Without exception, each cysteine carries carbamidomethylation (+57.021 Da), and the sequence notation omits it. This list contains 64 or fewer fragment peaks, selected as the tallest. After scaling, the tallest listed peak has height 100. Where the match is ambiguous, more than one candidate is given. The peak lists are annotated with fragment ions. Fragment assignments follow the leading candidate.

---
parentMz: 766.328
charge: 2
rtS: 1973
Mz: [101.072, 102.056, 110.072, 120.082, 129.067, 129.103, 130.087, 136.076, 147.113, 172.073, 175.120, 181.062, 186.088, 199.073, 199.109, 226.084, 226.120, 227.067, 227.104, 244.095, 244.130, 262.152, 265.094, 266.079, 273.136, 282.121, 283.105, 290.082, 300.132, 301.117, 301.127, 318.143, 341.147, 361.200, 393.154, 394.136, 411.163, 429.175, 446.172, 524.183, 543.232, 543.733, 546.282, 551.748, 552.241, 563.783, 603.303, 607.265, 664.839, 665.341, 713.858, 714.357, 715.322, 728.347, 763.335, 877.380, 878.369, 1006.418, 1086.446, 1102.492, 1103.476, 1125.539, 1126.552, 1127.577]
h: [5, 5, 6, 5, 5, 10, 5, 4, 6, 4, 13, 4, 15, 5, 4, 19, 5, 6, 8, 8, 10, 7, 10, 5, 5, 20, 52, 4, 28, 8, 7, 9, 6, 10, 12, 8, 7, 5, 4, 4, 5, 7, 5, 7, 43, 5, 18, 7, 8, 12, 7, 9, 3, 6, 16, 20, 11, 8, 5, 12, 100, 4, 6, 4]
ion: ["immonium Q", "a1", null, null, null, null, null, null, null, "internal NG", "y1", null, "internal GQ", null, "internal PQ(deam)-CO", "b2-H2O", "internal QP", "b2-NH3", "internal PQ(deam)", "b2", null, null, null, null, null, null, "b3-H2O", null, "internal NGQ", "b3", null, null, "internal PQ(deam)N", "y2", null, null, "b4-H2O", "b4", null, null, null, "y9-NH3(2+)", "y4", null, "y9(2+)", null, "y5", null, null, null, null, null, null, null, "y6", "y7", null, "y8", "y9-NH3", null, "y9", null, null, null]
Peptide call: ENGQPQ(deam)NCGGQWR
Confidence: 75%
Competing matches: ENGQPQN(deam)CGGQWR 20%
Positional isomers that this scan does not fully resolve.
Source protein: Filaggrin-2 (FLG2, Q5D862) | Residues: 359-371 | Neutral mass: 1530.641 Da

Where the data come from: Organism of origin: Homo sapiens. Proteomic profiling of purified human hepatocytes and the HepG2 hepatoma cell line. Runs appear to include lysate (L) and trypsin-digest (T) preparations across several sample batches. Experimental condition: method: Q Exactive, LC-MS/MS. Enzymatic digestion was performed using trypsin. Fragmented using HCD.